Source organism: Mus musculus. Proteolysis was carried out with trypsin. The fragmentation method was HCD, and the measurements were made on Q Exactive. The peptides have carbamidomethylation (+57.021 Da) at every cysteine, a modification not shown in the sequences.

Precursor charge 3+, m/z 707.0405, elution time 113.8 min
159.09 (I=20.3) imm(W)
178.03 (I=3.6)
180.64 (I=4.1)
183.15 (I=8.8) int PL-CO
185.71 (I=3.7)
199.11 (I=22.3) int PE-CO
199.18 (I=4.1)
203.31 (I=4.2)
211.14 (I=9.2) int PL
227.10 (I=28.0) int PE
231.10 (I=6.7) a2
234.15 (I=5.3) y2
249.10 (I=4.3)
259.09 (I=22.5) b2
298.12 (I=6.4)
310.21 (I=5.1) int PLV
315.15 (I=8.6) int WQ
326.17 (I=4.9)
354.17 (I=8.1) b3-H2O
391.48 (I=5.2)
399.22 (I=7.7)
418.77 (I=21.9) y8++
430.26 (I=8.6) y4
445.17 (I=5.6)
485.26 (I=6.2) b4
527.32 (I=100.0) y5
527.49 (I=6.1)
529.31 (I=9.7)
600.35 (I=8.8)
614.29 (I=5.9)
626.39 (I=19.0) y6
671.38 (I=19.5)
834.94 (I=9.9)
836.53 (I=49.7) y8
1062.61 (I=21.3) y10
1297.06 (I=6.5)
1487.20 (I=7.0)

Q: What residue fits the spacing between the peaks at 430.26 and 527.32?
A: The spacing of 97.06 matches proline (P), whose residue mass is 97.05.

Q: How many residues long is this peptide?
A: It contains 18 residues.

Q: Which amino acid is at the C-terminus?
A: Lysine, symbol K.

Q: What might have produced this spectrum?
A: EELIEEWQPEPLVPPVSK (0.99)